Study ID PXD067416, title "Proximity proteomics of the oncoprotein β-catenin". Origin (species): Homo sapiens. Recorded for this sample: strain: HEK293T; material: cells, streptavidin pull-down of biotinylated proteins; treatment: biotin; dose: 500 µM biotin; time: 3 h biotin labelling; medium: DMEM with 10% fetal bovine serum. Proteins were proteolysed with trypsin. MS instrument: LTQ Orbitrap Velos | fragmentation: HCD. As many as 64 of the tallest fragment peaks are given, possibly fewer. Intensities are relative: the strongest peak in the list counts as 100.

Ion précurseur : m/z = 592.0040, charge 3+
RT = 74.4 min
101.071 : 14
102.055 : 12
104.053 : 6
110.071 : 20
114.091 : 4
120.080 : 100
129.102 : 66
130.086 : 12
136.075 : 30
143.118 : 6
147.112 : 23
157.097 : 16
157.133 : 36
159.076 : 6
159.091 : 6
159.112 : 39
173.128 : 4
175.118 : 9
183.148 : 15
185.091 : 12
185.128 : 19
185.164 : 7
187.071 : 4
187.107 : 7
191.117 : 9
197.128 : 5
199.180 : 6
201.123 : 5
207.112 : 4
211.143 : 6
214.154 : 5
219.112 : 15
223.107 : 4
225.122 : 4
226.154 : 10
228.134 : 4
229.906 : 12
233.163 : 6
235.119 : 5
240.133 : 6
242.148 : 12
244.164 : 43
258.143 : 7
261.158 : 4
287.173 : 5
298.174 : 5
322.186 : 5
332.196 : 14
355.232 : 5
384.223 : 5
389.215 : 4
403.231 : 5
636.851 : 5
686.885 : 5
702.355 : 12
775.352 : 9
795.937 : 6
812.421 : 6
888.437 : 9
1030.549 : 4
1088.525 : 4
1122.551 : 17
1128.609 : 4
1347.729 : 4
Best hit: ALFAVGVGRPSFGLGTPK (90%)
Mods: none
Precursor error: -2.0 ppm
Explained intensity: 45%
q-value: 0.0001
Source protein: Histone-lysine N-methyltransferase 2D (KMT2D, O14686)
Species: Homo sapiens
Precursor neutral mass: 1772.990 Da
Residues whose order the peaks leave open: A1-L2, G6-L14, G15-T16
Assigned peaks:
imm. F 120.080
y1-H2O 129.102
y1-NH3 130.086
y1 147.112
a2 157.133
b2 185.128
y2-H2O 226.154
internal AVG 228.134
y2 244.164
b3 332.196
y4-H2O 384.223
b4 403.231
y13++ 636.851
b14++ 686.885